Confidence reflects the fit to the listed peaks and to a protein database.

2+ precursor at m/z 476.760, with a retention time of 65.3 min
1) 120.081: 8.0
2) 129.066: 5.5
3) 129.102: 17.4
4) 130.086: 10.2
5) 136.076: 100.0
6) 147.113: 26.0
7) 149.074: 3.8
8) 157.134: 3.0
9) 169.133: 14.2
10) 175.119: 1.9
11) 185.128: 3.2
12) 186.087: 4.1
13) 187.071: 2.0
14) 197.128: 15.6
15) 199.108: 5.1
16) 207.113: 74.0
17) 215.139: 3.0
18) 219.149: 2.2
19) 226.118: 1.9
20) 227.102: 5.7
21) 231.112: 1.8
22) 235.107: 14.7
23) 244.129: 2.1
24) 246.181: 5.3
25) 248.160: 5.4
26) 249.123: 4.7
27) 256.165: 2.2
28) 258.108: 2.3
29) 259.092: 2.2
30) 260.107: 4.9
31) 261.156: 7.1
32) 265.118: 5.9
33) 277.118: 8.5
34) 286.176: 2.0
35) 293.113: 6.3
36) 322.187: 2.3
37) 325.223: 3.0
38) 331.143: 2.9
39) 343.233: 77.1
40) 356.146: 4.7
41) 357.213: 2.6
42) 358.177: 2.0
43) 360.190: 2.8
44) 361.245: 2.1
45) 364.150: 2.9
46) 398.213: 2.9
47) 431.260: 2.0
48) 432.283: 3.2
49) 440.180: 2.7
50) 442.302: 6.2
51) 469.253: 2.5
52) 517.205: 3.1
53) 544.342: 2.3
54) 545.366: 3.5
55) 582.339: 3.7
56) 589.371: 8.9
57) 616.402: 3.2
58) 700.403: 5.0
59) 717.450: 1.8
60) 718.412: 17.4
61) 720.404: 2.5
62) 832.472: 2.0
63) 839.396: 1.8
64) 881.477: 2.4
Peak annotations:
120.08	immonium F
129.10	y1-H2O
130.09	y1-NH3
136.08	immonium Y
147.11	y1
169.13	int(VP-CO)
197.13	int(VP)
207.11	a2
235.11	b2
246.18	y2
249.12	int(EF-CO)
265.12	int(YE-CO)
277.12	int(EF)
293.11	int(YE)
325.22	y3-H2O
343.23	y3
364.15	b3
440.18	int(YEF)
442.30	y4
589.37	y5
700.40	y6-H2O
718.41	y6
881.48	y7
Best candidate: AYEFVPVK - confident, 99%
Modified residues: none
Molecular formula: C47H69N9O12
Calculated mass: 951.5066 Da
Share of listed intensity explained: 78%
Bonds covered: 7 of 7
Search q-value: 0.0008
Measured neutral mass: 951.505 Da
Order not shown by the fragments: none

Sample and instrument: Sampled organism(s): Marchantia polymorpha. Protease: trypsin. Instrument: Orbitrap Exploris 480, HCD.